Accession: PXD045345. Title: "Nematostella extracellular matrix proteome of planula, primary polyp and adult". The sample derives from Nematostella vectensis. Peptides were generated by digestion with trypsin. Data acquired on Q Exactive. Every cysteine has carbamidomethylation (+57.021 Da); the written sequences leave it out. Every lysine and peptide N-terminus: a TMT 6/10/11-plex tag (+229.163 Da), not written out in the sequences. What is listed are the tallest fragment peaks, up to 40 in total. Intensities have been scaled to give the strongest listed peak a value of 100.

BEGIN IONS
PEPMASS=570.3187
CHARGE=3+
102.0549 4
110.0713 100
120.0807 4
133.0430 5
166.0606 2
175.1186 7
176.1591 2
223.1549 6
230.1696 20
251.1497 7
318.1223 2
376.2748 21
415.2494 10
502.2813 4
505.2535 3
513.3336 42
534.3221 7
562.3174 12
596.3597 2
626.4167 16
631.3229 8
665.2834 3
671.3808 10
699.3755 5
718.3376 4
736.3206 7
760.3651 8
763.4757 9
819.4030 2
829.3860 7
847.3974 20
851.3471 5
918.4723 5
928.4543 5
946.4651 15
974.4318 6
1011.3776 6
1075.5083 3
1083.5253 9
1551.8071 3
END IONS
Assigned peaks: {"376.2748": "y1 +K", "513.3336": "y2 +H", "626.4167": "y3 +L", "763.4757": "y4 +H", "502.2813": "b3 +SNA", "631.3229": "b4 +E", "760.3651": "b5 +E", "847.3974": "b6 +S", "946.4651": "b7 +V", "1083.5253": "b8 +H", "829.3860": "b6-H2O", "928.4543": "b7-H2O", "819.4030": "a6", "918.4723": "a7", "223.1549": "HL-CO internal", "251.1497": "HL internal", "102.0549": "imm. E", "110.0713": "imm. H", "230.1696": "intact tag"}
Interpretation: SNAEESVHLHK [secure]
Mods: only the fixed ones | Monoisotopic mass: 1707.9310 Da | Intensity explained: 74% | Bond coverage: 8 of 10 | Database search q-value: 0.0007 | Protein match: Calponin-homology (CH) domain-containing protein (NEMVEDRAFT_v1g239614, A7RNL3) | Organism: Nematostella vectensis | Precursor neutral mass: 1707.934 Da | Residues the ladder does not order: S1-A3